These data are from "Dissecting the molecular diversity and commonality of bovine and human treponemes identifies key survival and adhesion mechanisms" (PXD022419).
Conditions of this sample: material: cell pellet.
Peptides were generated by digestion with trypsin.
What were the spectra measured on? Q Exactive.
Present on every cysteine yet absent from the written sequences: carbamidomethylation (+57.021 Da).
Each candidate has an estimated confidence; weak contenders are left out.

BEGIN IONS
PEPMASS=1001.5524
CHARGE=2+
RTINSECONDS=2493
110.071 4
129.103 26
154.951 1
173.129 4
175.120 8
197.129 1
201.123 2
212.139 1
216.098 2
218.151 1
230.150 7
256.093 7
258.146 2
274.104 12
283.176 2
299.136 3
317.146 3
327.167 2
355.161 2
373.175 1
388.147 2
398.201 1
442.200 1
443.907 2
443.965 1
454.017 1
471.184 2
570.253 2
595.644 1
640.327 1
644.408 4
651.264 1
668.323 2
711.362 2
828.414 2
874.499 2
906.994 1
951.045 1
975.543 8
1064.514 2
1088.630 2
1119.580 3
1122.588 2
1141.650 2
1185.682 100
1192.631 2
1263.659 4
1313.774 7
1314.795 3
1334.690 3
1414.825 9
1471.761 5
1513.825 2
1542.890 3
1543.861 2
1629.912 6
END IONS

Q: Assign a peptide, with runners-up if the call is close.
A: GDTVSGATKPITTETGLVVR
Confidence: very high, 99%

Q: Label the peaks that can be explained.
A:
internal TV-CO 173.129
y1 175.120
internal TV 201.123
internal TK-H2O 212.139
internal SGA 216.098
internal TK 230.150
b3-H2O 256.093
b3 274.104
internal SGAT 317.146
b4-H2O 355.161
b4 373.175
b5-H2O 442.200
b7-H2O 570.253
y6 644.408
y8 874.499
y18-NH3++ 906.994
y9 975.543
y10 1088.630
y11 1185.682
y12 1313.774
y13 1414.825
y15 1542.890
y16 1629.912

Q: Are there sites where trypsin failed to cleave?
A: No missed sites.